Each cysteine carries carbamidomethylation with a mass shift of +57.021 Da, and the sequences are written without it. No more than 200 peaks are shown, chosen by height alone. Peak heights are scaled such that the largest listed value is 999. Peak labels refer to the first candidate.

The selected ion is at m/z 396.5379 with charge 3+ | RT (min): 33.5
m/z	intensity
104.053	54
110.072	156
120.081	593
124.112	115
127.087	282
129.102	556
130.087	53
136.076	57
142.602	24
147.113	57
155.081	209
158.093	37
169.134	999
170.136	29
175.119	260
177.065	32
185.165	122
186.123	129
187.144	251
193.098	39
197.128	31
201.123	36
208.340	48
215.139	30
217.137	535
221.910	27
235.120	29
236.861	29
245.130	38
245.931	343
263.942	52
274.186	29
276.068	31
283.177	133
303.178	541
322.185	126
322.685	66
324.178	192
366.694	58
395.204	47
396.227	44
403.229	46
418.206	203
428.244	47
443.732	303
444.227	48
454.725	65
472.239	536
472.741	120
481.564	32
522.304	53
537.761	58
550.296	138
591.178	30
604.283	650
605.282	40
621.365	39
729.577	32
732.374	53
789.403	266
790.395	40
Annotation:
  104.053 Imm-M
  127.087 int GP-CO
  155.081 int GP
  158.093 y1-NH3
  175.119 y1
  186.123 int GK
  217.137 a2
  245.130 b2
  283.177 int PGK
  303.178 y3
  366.694 y6 2+
  418.206 y4
  443.732 y8 2+
  472.239 y9 2+
  472.741 y9 2+ isotope
  537.761 y10 2+
  604.283 y5
  605.282 y5 isotope
  732.374 y6
  789.403 y7
Likeliest peptide: LMGPGKWDGAR [firm]
Mods: none
Chemical formula: C52H82N16O14S
Matched intensity: 48%
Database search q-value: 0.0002
Neutral mass: 1186.592 Da
Order not shown by the fragments: G9-A10

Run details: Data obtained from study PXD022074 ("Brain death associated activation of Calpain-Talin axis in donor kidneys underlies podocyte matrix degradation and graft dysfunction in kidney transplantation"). The sample comes from Homo sapiens. Sample conditions: run type: fraction series; material: kidney cortex biopsy, pooled; fraction: gel slice 12. Protein cleavage by trypsin. Spectra from Q Exactive HF.